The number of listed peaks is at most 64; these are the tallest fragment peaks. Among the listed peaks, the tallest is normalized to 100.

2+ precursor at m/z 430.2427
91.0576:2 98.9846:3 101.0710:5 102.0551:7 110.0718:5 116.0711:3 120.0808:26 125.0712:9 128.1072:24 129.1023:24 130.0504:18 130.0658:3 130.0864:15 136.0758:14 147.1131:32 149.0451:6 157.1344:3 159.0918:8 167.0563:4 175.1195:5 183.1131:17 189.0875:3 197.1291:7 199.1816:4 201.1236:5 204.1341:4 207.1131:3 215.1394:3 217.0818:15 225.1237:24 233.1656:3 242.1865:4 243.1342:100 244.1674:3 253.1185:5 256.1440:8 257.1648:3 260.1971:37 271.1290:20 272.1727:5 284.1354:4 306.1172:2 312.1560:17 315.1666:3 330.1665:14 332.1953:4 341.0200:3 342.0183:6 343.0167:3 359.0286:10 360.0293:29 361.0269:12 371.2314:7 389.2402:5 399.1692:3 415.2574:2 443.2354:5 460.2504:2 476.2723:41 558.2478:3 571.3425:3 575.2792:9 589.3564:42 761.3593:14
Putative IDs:
#1 [Acetyl]-DLISELK	0.80
Precursor neutral mass: 858.471 Da
Marked peaks:
243.13  a2
589.36  y5
476.27  y4
260.20  y2
147.11  y1
129.10  y1-18
271.13  b2
130.05  a1
183.11  internal-IS-18
312.16  internal-ISE-18
217.08  internal-SE
130.09  y1-17
330.17  internal-ISE
371.23  y3-18
102.06  E immonium
253.12  b2-18
201.12  internal-IS
389.24  y3
242.19  y2-18
571.34  y5-18
189.09  internal-SE-28

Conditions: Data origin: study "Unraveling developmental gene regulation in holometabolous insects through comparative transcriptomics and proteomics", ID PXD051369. Sample: Bombyx mori. Experimental condition: material: whole animal; time: egg, freshly laid (white); stage: egg. Protease used: trypsin. Measured on Orbitrap Exploris 480 (HCD).